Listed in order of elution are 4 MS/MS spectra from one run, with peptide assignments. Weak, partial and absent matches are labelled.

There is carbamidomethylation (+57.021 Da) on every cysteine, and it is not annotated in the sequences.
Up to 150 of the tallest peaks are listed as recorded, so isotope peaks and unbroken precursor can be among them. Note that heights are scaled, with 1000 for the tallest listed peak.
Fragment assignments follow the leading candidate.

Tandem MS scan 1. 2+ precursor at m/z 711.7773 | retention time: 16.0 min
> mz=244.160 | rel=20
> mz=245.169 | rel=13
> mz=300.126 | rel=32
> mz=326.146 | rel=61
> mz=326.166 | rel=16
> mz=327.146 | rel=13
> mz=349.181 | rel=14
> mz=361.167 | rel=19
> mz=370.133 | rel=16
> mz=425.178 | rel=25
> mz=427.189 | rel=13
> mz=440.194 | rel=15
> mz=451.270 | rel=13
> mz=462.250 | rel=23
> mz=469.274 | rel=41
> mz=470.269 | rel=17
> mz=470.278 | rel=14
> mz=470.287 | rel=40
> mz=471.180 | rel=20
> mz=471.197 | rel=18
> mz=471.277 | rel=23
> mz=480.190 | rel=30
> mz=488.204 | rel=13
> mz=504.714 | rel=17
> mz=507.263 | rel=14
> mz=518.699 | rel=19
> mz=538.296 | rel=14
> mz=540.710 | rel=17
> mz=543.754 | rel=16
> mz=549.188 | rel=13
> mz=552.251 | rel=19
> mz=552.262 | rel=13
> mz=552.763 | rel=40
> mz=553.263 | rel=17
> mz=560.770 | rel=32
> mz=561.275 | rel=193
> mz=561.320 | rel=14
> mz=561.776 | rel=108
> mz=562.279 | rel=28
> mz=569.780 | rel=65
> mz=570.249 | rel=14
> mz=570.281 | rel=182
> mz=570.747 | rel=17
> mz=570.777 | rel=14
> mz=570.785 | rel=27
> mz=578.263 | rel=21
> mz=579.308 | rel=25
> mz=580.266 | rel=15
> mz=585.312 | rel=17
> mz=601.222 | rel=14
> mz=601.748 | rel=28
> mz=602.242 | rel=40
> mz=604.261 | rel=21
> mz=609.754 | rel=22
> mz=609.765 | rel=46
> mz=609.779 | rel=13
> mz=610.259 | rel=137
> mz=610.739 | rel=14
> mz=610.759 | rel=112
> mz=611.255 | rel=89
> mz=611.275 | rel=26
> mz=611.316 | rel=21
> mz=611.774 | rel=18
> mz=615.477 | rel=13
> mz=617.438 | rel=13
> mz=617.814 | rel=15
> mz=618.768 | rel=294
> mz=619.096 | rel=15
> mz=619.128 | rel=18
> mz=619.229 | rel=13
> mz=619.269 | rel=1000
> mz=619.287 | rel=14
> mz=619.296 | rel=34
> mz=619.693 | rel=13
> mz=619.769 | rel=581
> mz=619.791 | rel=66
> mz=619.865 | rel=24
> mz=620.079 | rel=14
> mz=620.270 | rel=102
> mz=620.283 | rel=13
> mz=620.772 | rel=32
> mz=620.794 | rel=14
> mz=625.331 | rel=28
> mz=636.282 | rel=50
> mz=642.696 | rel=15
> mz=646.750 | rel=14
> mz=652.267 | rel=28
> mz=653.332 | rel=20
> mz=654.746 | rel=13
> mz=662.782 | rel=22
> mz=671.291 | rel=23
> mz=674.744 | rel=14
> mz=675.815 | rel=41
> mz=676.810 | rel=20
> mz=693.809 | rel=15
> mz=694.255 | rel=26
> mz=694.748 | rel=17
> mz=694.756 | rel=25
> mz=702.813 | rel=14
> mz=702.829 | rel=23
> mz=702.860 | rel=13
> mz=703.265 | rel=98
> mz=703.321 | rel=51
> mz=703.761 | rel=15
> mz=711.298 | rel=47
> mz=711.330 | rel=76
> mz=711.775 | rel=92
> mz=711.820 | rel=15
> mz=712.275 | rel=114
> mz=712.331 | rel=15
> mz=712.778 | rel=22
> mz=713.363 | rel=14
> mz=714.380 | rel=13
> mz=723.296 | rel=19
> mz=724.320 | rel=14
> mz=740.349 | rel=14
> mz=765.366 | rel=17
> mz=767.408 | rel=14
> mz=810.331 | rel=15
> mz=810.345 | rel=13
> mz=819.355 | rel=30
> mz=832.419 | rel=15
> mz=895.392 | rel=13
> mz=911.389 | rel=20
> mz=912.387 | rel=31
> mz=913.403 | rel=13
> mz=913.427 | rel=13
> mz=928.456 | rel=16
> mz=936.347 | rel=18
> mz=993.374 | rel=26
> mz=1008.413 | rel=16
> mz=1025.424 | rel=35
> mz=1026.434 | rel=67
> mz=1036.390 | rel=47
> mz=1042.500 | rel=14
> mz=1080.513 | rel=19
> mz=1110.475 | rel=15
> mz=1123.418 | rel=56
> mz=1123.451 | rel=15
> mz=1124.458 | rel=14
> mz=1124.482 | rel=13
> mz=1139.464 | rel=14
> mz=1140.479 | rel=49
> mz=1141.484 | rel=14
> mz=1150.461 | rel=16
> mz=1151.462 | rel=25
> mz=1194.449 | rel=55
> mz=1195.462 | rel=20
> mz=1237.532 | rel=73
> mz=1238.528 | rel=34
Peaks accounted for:
- 462.250: y4
- 1036.390: y8
- 518.699: y8^2
- 1123.418: y9
- 1194.449: y10
- 654.746: y11^2
- 300.126: b3
- 488.204: b5
- 370.133: b4-NH3
- 471.180: b5-NH3
- 662.782: precursor-H3PO4^2
- 703.265: precursor-NH3^2
- 711.775: precursor^2
- 703.761: precursor-NH3^2 M+1
- 712.275: precursor^2 M+1
- 712.778: precursor^2 M+2
- 1195.462: y10 M+1
Possible identities: {"NNASTDY(ph)DLSDK": "possible", "NNAST(ph)DYDLSDK": "unlikely", "NNASTDYDLS(ph)DK": "unlikely"}
The peaks do not settle the modification site.
Taxon: Homo sapiens
Precursor neutral mass: 1421.540 Da

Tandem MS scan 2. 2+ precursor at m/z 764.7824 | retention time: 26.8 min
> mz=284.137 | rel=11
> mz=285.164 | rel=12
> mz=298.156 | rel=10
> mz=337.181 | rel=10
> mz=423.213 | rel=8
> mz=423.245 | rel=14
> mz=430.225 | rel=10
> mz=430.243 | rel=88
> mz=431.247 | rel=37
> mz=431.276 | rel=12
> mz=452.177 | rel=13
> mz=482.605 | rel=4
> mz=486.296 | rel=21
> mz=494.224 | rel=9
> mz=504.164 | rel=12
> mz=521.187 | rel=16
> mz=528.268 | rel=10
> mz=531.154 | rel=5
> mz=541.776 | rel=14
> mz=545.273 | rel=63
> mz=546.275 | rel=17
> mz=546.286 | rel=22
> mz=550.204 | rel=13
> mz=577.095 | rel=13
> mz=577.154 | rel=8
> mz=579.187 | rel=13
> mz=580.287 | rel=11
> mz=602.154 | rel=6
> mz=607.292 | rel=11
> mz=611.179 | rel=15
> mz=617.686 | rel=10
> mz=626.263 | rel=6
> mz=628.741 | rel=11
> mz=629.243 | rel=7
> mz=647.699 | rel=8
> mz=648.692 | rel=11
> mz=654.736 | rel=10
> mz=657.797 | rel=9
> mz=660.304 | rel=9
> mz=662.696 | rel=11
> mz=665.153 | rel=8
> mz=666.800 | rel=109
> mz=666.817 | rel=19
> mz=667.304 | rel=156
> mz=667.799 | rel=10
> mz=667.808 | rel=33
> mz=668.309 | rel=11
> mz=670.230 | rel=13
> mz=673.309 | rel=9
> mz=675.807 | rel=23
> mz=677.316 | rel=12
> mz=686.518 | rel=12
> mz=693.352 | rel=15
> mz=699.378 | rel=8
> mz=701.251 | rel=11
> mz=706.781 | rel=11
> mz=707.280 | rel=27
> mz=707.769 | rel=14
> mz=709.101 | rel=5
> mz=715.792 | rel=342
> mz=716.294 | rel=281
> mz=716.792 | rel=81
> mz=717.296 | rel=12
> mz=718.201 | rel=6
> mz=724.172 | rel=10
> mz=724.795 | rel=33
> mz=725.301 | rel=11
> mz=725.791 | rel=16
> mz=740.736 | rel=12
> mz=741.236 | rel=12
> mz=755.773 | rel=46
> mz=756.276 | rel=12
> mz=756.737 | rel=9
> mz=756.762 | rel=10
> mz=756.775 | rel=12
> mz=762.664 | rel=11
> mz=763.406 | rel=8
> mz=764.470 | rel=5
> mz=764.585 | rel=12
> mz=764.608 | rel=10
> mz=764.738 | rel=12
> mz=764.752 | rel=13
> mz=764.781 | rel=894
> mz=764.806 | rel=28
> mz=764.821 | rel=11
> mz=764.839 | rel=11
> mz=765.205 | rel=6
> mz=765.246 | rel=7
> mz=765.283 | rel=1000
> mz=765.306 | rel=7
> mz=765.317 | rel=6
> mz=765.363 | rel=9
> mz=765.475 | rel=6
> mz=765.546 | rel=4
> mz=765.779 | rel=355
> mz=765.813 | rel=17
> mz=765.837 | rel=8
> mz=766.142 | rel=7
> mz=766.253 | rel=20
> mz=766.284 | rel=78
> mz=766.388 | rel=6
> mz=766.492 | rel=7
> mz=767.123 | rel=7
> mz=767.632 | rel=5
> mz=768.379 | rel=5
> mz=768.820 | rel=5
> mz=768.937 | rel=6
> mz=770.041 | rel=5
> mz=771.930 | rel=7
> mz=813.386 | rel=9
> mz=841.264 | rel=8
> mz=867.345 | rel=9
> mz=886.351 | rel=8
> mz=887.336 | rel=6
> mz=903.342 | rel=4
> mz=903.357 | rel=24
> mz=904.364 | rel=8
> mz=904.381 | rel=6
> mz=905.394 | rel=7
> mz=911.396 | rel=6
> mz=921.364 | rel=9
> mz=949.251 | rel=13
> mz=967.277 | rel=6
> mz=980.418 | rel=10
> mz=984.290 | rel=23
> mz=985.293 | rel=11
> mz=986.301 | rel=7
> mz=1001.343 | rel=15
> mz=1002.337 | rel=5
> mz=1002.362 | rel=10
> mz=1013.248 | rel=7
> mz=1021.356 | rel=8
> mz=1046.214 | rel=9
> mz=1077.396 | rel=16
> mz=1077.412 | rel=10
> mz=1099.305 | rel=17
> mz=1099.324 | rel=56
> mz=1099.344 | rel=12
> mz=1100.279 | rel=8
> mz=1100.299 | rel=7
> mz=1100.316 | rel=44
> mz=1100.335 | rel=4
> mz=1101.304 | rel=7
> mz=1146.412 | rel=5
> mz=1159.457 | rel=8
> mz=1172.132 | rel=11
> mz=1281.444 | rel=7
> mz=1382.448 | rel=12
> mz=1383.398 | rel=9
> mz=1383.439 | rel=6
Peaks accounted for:
- 430.243: y3
- 545.273: y4
- 660.304: y5
- 903.342: y6
- 452.177: y6^2
- 1077.396: y8
- 285.164: b2
- 984.290: b7
- 1099.305: b8
- 1382.448: b10
- 1146.412: y9-H3PO4
- 521.187: b4-H2O
- 967.277: b7-NH3
- 1001.343: b8-H3PO4
- 715.792: precursor-H3PO4^2
- 755.773: precursor-H2O^2
- 764.781: precursor^2
- 431.247: y3 M+1
- 546.275: y4 M+1
- 716.294: precursor-H3PO4^2 M+1
- 716.792: precursor-H3PO4^2 M+2
- 717.296: precursor-H3PO4^2 M+3
- 756.276: precursor-H2O^2 M+1
- 756.775: precursor-H2O^2 M+2
- 985.293: b7 M+1
- 986.301: b7 M+2
Possible identities: {"RQS(ph)SSY(ph)DDPWK": "likely", "RQS(ph)S(ph)SYDDPWK": "unlikely"}
The peaks do not settle the modification site.
Taxon: Homo sapiens
Precursor neutral mass: 1527.550 Da

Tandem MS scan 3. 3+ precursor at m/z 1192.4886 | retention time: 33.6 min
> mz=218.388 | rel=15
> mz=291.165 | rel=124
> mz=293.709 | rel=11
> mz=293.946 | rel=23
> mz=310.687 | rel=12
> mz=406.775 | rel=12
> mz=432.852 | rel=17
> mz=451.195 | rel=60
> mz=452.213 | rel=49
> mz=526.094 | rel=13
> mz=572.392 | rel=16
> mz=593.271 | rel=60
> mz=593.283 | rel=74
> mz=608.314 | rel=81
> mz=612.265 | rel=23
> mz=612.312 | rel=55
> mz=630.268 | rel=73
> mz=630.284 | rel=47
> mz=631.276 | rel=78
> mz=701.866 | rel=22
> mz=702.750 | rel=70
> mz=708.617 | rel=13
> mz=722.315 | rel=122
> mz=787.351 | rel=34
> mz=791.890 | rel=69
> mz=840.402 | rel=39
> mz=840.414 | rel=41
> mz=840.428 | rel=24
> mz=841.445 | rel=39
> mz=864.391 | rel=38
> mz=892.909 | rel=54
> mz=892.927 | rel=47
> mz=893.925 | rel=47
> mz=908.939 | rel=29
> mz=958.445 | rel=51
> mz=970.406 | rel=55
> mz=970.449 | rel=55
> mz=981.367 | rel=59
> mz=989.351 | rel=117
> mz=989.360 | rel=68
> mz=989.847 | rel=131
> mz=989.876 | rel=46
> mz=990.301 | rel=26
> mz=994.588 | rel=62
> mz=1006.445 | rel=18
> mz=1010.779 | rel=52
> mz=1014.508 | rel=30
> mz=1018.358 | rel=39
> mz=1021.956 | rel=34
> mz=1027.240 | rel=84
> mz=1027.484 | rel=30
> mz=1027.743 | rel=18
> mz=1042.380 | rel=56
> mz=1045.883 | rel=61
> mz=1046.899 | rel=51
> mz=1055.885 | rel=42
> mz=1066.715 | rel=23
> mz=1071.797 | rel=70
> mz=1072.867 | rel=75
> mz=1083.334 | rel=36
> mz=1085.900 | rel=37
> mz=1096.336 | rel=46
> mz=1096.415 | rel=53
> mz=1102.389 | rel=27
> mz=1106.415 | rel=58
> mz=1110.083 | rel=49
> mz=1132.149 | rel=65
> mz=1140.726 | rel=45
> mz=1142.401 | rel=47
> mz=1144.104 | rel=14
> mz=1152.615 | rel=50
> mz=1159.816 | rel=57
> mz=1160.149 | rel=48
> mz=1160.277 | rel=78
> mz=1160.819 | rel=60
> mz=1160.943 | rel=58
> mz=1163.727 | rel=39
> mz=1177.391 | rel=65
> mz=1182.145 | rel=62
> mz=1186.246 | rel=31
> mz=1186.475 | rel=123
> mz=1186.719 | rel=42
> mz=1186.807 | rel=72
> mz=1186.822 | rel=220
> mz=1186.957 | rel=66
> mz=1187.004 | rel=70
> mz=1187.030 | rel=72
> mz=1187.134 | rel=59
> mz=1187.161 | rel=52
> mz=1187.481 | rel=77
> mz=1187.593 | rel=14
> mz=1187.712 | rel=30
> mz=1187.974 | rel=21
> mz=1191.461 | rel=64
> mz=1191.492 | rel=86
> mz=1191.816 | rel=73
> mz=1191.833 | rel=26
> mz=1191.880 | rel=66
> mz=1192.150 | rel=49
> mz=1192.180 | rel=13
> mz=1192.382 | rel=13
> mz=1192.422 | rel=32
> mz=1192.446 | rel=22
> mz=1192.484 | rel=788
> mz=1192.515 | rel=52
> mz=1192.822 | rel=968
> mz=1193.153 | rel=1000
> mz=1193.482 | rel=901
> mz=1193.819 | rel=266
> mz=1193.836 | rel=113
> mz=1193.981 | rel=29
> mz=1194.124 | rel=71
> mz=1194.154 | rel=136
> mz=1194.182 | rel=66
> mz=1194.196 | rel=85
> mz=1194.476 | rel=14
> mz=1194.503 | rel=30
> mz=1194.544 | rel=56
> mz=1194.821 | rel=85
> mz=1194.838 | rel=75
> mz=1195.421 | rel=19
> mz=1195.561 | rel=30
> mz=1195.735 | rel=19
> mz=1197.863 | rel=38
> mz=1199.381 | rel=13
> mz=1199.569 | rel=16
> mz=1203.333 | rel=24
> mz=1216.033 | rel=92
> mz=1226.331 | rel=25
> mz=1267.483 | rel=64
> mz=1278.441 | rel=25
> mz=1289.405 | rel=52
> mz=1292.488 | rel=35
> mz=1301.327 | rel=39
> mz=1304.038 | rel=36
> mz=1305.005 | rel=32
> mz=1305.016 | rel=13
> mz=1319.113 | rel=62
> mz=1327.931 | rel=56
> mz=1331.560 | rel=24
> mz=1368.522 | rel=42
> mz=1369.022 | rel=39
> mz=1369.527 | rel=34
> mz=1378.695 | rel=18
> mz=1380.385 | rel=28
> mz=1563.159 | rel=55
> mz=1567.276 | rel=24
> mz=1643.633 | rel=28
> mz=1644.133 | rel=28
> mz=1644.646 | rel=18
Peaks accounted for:
- 291.165: y3
- 451.195: y4
- 593.271: y6
- 722.315: y7
- 1018.358: y9
- 702.750: y12^2
- 989.351: y17^2
- 1045.883: y18^2
- 1096.415: y19^2
- 1368.522: y24^2
- 630.268: b6
- 840.414: b8
- 612.265: b6-H2O
- 1159.816: precursor-H3PO4^3
- 1186.475: precursor-H2O^3
- 1192.484: precursor^3
- 989.847: y17^2 M+1
- 1160.149: precursor-H3PO4^3 M+1
- 1186.807: precursor-H2O^3 M+1
- 1192.822: precursor^3 M+1
- 1193.153: precursor^3 M+2
- 1193.482: precursor^3 M+3
- 1369.022: y24^2 M+1
- 1369.527: y24^2 M+2
Possible identities: {"AATEQEPLEGTEQTLDAEEEQEES(ph)EEAACGSK": "probable"}
Chemical formula: C139H220N37O69PS
Mass error: +3.9 ppm
Taxon: Homo sapiens
Precursor neutral mass: 3574.444 Da
Residues whose order the peaks leave open: A1-E6, P7-L8, E9-Q13, D16-E20, Q21-E23, S24-E25, G30-K32

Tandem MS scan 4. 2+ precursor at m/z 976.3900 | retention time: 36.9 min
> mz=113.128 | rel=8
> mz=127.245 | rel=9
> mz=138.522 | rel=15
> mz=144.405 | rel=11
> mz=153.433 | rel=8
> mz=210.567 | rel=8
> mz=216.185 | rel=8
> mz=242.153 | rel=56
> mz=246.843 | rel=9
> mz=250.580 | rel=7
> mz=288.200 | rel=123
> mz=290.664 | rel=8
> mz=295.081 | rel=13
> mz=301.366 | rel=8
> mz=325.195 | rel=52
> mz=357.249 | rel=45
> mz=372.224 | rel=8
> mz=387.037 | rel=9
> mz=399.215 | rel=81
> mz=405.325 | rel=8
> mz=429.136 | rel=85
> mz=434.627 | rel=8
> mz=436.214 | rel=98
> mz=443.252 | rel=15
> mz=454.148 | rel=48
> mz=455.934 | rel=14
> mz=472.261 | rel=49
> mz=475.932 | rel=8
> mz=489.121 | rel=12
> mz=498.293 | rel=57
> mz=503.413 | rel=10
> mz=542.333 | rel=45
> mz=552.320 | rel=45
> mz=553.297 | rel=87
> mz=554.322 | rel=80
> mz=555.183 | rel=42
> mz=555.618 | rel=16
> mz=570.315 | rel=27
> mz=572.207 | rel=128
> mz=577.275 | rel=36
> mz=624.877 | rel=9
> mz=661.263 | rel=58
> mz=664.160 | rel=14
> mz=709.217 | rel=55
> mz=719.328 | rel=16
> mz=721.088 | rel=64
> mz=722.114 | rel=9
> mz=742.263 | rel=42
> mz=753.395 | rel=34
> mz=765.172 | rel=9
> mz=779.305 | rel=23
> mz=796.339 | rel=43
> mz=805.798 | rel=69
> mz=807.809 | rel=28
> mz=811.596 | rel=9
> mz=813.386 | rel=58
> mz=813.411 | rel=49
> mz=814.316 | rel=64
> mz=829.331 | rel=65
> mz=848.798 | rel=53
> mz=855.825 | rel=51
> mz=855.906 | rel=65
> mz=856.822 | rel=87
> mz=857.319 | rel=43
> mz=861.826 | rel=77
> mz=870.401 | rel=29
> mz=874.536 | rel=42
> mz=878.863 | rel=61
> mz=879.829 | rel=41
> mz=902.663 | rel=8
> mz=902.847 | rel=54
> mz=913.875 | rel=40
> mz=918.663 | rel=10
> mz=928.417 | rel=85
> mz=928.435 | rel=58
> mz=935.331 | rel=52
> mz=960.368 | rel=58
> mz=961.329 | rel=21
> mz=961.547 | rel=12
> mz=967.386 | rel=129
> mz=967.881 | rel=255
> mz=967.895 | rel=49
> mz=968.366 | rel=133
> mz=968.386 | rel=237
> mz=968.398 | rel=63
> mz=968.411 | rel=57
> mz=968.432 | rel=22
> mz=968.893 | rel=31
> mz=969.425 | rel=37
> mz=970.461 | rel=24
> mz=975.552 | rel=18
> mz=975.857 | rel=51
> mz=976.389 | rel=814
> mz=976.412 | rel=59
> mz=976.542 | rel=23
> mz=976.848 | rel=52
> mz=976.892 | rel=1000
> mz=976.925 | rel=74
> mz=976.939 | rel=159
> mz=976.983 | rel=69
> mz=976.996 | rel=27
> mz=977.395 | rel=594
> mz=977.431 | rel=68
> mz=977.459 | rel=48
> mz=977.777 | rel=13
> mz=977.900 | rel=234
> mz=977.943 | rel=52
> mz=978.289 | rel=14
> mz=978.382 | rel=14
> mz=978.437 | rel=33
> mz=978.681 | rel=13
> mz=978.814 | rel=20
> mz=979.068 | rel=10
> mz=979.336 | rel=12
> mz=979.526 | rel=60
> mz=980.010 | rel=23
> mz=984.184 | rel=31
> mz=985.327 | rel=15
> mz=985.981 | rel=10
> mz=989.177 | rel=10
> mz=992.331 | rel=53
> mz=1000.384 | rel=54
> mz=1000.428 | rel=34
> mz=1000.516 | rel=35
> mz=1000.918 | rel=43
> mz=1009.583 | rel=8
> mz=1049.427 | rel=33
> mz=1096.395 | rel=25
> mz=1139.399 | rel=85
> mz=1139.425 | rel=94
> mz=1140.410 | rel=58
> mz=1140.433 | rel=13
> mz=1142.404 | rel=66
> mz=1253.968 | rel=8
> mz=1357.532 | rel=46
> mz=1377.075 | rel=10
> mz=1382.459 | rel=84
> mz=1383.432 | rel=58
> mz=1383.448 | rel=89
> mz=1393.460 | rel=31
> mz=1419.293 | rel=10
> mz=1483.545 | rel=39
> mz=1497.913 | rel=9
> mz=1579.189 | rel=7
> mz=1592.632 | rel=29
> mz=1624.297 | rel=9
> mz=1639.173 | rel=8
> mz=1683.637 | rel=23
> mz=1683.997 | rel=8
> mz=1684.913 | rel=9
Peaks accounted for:
- 288.200: y2
- 577.275: y4
- 935.331: y6
- 1139.425: y8
- 1382.459: y9
- 855.825: y12^2
- 242.153: b2
- 570.315: b5
- 552.320: b5-H2O
- 553.297: b5-NH3
- 796.339: b6-NH3
- 1000.428: b8-NH3
- 542.333: a5
- 967.386: precursor-H2O^2
- 967.881: precursor-NH3^2
- 976.389: precursor^2
- 572.207: internal-TQVY(ph)
- 967.895: precursor-H2O^2 M+1
- 968.386: precursor-NH3^2 M+1
- 968.398: precursor-H2O^2 M+2
- 968.893: precursor-H2O^2 M+3
- 1140.433: y8 M+1
Possible identities: {"QITQVY(ph)GFY(ph)DECLR": "probable"}
Chemical formula: C80H120N20O31P2S
Mass error: +1.5 ppm
Precursor neutral mass: 1950.765 Da
Residues whose order the peaks leave open: Q1-I2, T3-V5, G7-F8, Y9-D10, E11-C12, L13-R14

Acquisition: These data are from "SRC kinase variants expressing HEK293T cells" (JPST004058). The sample is from Homo sapiens. The sample: strain: HEK293T; material: cell lysate; extract: TiO2 phosphopeptide enrichment. Proteins were cut into peptides with trypsin.